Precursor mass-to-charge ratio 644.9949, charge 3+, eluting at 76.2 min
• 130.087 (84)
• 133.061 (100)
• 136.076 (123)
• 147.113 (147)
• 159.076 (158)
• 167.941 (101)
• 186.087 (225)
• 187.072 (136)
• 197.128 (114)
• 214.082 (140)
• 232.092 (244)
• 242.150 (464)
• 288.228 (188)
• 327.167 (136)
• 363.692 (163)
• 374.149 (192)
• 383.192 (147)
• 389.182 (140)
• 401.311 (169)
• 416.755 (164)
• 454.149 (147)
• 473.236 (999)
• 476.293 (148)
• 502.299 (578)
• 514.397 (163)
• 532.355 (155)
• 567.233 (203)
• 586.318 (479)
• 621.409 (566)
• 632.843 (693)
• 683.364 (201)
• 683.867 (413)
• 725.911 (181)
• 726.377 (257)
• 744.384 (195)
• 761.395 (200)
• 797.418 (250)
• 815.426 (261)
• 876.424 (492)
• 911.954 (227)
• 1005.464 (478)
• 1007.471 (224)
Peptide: (cam)-SSIQITGALEDQMNQLK (leaning)
Fragment annotation: 147.113 = y1; 502.299 = y4; 761.395 = y6; 876.424 = y7; 1005.464 = y8; 232.092 = b2; 473.236 = b4; 586.318 = b5; 744.384 = b7; 815.426 = b8; 130.087 = y1-NH3; 214.082 = b2-H2O; 327.167 = b3-H2O; 726.377 = b7-H2O; 797.418 = b8-H2O; 159.076 = int(TG); 242.150 = int(IQ); 374.149 = int(QMN)

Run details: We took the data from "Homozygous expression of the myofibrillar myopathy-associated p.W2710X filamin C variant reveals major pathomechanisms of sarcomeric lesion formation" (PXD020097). organism=Mus musculus. Sample conditions: material: soleus muscle fiber sarcoplasm, laser-microdissected; extract: tryptic digest. Protease for the digest: trypsin. Instrument = Q Exactive.